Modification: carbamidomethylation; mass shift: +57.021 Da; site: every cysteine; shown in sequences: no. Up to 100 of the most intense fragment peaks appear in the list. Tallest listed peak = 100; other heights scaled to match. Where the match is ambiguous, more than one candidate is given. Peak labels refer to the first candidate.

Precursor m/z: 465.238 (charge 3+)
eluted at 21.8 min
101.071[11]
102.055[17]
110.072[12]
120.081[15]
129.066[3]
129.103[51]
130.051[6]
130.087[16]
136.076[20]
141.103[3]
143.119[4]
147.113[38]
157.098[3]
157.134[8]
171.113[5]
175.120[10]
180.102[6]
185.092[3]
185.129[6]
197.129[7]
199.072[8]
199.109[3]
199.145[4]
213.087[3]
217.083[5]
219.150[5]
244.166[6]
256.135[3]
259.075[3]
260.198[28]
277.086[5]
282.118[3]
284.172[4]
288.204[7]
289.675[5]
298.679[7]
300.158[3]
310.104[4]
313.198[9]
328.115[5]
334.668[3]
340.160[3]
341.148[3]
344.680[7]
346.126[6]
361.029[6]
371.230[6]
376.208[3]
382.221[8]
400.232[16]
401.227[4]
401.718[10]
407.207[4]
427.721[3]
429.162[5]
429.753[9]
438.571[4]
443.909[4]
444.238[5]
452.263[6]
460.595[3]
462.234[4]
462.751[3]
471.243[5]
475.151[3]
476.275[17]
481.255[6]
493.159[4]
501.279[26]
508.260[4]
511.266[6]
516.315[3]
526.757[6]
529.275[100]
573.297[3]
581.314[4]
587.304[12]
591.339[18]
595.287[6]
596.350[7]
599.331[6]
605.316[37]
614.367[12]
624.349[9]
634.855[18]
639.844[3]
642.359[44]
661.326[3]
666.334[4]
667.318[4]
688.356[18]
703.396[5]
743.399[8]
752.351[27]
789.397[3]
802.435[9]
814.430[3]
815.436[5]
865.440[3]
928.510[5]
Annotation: b(5) (529.275), y(1)-H2O (129.103), b(6) (642.359), y(1) (147.113), y(5) (605.316), y(2) (260.198), y(6) (752.351), a(5) (501.279), y(6)-CH4SO (688.356), immonium E (102.055), y(4) (476.275), y(1)-NH3 (130.087), b(4) (400.232), b(2)-NH3²⁺ (120.081), a(6) (614.367), y(5)-H2O (587.304), b(3) (313.198), b(6)-H2O (624.349), b(4)-H2O (382.221), int(SE-H2O) (199.072), int(ESE) (346.126), b(5)-H2O (511.266), y(3)-H2O (371.230), int(M(ox)E) (277.086), int(SE) (217.083), int(ESE-H2O) (328.115), parent-CH4SO³⁺ (443.909), int(M(ox)ESE) (493.159), int(M(ox)E-H2O) (259.075), b(7) (789.397), int(VG) (157.098), y(7) (865.440), b(5)-H2O²⁺ (256.135)
Peptide candidates:
1. RVGSELM(ox)ESEIK (prob. 99%)
Chemical formula: C57H100N16O22S
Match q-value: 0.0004
Order not shown by the fragments: R1-G3, S9-E10

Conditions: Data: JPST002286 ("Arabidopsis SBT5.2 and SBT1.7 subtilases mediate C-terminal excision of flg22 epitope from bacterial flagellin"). Sample details: organism: Arabidopsis thaliana; strain: Columbia; material: submerged culture medium; genotype: wild type; medium: B5 liquid medium with 1% sucrose; extract: Lys-C/trypsin digest. Digestion was done with trypsin. Measured on Q Exactive (HCD).